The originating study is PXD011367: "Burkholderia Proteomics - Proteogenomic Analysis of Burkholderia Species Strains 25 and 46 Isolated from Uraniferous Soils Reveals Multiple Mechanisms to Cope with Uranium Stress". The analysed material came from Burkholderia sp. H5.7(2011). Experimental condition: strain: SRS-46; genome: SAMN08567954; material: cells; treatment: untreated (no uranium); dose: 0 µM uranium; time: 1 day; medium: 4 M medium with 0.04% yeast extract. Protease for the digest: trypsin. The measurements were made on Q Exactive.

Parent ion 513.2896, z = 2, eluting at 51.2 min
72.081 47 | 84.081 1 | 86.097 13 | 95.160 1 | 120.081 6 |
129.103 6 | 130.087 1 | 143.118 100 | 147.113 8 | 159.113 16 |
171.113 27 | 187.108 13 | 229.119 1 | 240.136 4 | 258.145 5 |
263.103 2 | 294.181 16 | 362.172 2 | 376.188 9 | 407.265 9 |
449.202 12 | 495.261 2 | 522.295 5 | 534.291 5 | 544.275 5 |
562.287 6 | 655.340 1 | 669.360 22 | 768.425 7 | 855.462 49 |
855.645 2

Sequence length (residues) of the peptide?
It has 9 residues.

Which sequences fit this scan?
AVSVFDLFK [0.99]

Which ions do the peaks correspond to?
[(72.08, "V immonium"), (84.08, "K-NH3 immonium"), (86.10, "L/I immonium"), (120.08, "F immonium"), (129.10, "y1-H2O"), (130.09, "y1-NH3"), (143.12, "a2"), (147.11, "y1"), (159.11, "internal VS-CO"), (171.11, "b2"), (187.11, "internal VS"), (229.12, "internal DL"), (240.14, "b3-H2O"), (258.15, "b3"), (263.10, "internal FD"), (294.18, "y2"), (362.17, "internal VFD"), (376.19, "internal FDL"), (407.27, "y3"), (449.20, "internal SVFD"), (522.30, "y4"), (669.36, "y5"), (768.43, "y6"), (855.46, "y7")]